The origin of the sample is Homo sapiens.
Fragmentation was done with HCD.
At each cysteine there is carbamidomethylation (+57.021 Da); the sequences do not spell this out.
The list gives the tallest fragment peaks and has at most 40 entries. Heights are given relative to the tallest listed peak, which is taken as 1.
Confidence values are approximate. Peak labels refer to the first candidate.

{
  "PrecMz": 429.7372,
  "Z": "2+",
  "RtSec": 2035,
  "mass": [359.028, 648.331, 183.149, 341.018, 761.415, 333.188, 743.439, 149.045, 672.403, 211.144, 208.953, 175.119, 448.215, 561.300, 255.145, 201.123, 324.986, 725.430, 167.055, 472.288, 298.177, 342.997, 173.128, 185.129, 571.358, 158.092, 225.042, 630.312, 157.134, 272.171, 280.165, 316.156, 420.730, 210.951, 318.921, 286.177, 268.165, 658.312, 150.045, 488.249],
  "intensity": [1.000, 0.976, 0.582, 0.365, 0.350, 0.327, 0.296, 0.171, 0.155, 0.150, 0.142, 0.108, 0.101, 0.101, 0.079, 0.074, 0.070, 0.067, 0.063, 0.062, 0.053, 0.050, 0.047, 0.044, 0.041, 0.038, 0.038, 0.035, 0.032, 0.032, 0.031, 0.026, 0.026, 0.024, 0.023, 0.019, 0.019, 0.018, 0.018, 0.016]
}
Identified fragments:
- y1, 175.119
- y3, 333.188
- y4, 448.215
- y5, 561.300
- y6, 648.331
- y7, 761.415
- b2, 211.144
- b3, 298.177
- y1-NH3, 158.092
- b3-H2O, 280.165
- a2, 183.149
- parent-H2O++, 420.730
- LS-CO internal, 173.128
- LS internal, 201.123
What it could be:
1) PLSLDSAR | confident
Calculated monoisotopic mass: 857.4607 Da | Precursor error: -1.0 ppm | Bond coverage: 6 of 7 | Source protein: Insulin receptor substrate 4 (IRS4, O14654) | Position in protein: 987-994 | Taxon: Homo sapiens | Precursor neutral mass: 857.460 Da